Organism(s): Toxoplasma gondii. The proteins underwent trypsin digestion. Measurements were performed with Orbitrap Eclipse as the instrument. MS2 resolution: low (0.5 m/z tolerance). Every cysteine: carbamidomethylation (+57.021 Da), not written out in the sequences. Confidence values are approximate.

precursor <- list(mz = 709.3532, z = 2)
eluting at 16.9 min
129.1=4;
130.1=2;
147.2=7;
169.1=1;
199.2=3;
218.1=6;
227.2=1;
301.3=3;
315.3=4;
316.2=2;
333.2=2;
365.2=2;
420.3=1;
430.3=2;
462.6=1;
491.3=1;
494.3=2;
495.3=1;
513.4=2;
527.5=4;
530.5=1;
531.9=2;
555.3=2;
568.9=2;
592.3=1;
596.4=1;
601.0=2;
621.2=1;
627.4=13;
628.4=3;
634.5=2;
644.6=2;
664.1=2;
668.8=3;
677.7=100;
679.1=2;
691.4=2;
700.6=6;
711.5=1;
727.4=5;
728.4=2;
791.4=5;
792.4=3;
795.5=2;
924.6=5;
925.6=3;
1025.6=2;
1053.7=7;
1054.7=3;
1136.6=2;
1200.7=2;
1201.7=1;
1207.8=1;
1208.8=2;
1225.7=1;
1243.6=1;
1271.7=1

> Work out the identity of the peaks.
mz,ion
129.1,y1-H2O
147.2,y1
199.2,a2
218.1,y2
365.2,y3
494.3,y4
527.5,b9++
627.4,b5
628.4,b5 isotope
700.6,precursor-H2O++
791.4,y7
792.4,y7 isotope
795.5,b7
924.6,b8
925.6,b8 isotope
1053.7,b9
1054.7,b9 isotope
1271.7,b11

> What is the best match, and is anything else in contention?
ILERDPAEEM[Oxidation]AK
Reliability: secure

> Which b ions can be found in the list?
b5, b7, b8, b9 and b11.

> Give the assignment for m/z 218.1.
Assignment for m/z 218.1: y2, i.e. the last 2 residues (AK), charge 1+.